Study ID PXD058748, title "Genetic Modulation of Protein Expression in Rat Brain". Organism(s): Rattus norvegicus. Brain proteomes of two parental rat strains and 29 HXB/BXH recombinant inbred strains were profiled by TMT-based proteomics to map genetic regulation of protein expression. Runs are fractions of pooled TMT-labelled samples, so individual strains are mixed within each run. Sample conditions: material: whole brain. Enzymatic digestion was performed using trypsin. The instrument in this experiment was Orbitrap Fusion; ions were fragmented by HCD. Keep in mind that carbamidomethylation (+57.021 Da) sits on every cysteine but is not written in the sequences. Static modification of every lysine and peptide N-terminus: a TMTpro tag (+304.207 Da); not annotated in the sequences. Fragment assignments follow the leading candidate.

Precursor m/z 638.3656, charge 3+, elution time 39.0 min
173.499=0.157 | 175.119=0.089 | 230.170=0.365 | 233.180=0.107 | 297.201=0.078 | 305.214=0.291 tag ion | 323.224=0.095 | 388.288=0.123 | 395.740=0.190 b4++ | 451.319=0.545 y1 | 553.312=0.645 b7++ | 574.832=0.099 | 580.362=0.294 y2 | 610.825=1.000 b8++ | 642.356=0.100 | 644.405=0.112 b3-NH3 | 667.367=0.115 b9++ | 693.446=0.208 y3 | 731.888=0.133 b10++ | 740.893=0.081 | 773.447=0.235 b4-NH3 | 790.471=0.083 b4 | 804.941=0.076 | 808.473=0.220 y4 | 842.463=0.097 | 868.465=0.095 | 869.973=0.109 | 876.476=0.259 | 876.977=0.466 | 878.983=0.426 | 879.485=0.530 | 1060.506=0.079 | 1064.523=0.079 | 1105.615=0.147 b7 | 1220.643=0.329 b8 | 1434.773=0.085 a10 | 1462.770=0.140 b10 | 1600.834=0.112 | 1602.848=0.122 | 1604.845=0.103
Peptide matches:
#1 SRLEVTDDLEK (99%)
Molecular formula: C70[13C]14H143N17[15N]4O28; Monoisotopic mass: 1912.0763 Da; Precursor mass error: -0.7 ppm; Share of listed intensity explained: 55%; Bond coverage: 5 of 10; From protein: Protein phosphatase 1A (Ppm1a, P20650); Position in protein: 256-266